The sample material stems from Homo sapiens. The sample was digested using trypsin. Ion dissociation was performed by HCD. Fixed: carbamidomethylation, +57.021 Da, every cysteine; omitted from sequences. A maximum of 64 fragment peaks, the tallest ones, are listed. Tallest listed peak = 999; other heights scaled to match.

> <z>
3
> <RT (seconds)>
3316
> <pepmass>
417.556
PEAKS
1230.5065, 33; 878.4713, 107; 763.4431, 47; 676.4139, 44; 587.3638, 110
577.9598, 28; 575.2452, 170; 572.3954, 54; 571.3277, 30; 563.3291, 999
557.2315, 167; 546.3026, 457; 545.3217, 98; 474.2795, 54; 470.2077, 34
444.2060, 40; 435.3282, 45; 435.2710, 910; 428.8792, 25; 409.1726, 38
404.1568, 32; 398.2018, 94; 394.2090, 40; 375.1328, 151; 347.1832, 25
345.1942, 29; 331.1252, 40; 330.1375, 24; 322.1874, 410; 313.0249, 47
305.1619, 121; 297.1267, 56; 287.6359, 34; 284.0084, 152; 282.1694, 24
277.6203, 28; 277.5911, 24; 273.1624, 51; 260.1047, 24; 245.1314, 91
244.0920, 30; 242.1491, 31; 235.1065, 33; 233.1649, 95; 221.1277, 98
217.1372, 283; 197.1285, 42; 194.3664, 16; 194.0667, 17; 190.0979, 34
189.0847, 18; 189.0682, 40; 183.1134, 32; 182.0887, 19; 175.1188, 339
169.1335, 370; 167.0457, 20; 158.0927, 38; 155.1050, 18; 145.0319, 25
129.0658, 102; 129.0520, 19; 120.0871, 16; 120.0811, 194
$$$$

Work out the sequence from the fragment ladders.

Charge 3+ and m/z 417.556 put the neutral mass of the precursor at 1249.646 Da.

y series, C-terminal residue first, counted from water plus a proton (19.018):
y1 175.1188: +156.1010 = R
y2 322.1874: +147.0686 = F
y3 435.2710: +113.0836 = L/I
y4 563.3291: +128.0581 = Q
y5 676.4139: +113.0848 = L/I
y6 763.4431: +87.0292 = S
y7 878.4713: +115.0282 = D
MH+ exceeds the last y ion by 372.18, corresponding to residues left unassigned

b series, read from the N-terminus, beginning at a proton (1.007):
b2 245.1314: +244.1241 = a gap, perhaps F + P, or L/I + M
b ion 575.2452: +330.1138 = residues left unassigned

Across the two ladders, b 245.1314 to the complement of y 878.4713: 128.06 = a gap, perhaps Q, or A + G

Together the steps give <244.1241><128.06>DSLQLFR, with each open stretch written as its mass. L = Leu or Ile.

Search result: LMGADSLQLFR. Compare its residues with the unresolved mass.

LM weighs 244.125, for the gap of 244.1241.
GA weighs 128.059, for the gap of 128.06.
Its calculated mass is 1249.649 Da, and the precursor gives 1249.646.

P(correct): 0.99
Ion assignments: imm F = 120.08; internal-GA = 129.07; y(1)-NH3 = 158.09; y(1) = 175.12; internal-MG = 189.07; a(2) = 217.14; internal-LQ = 242.15; internal-GAD = 244.09; b(2) = 245.13; internal-MGA = 260.10; y(4)++ = 282.17; y(2)-NH3 = 305.16; y(2) = 322.19; internal-GADS = 331.13; internal-MGAD = 375.13; y(3) = 435.27; internal-DSLQ = 444.21; b(5)-H2O = 470.21; y(4)-H2O = 545.32; y(4)-NH3 = 546.30; y(4) = 563.33; b(6) = 575.25; y(5) = 676.41; y(6) = 763.44; y(7) = 878.47